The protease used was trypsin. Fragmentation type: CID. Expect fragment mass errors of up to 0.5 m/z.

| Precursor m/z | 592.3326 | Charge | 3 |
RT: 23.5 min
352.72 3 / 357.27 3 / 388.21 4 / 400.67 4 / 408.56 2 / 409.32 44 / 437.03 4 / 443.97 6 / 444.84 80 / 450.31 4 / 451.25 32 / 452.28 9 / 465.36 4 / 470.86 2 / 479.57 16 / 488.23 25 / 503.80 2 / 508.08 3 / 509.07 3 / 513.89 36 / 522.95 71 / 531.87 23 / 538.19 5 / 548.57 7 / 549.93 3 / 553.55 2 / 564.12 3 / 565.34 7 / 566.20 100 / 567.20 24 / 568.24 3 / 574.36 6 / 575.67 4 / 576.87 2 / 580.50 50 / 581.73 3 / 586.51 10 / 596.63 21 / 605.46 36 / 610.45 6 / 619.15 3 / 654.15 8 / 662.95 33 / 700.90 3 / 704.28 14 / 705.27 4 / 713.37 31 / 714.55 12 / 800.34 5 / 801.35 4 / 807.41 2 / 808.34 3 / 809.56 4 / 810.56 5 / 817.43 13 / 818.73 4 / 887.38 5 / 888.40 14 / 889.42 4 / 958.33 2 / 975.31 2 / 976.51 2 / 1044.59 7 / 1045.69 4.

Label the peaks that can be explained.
{"409.32": "b5++", "444.84": "b6++", "451.25": "y1", "452.28": "y1 13C", "479.57": "y6++ or b7-H2O++", "488.23": "b7++", "522.95": "b8-H2O++", "531.87": "b8++", "566.20": "y2", "567.20": "y2 13C", "586.51": "p-H2O+++", "605.46": "b9++", "662.95": "b10++", "704.28": "b4", "705.27": "b4 13C", "713.37": "y3", "714.55": "y3 13C", "800.34": "y4", "817.43": "b5", "887.38": "y5", "888.40": "b6", "889.42": "b6 13C"}

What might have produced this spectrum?
(itraq8)-GDNLIASSFDK(itraq8), probability 0.99

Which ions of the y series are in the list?
y1, y2, y3, y4 and y5.

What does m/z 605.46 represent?
m/z 605.46, ion b9++, the first 9 residues (GDNLIASSF), charge 2+.

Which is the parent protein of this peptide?
Ribosome biogenesis protein ERB1 (ERB1, Q04660), residues 692 to 702.

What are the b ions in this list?
b4, b5, b6, b7, b8, b9 and b10.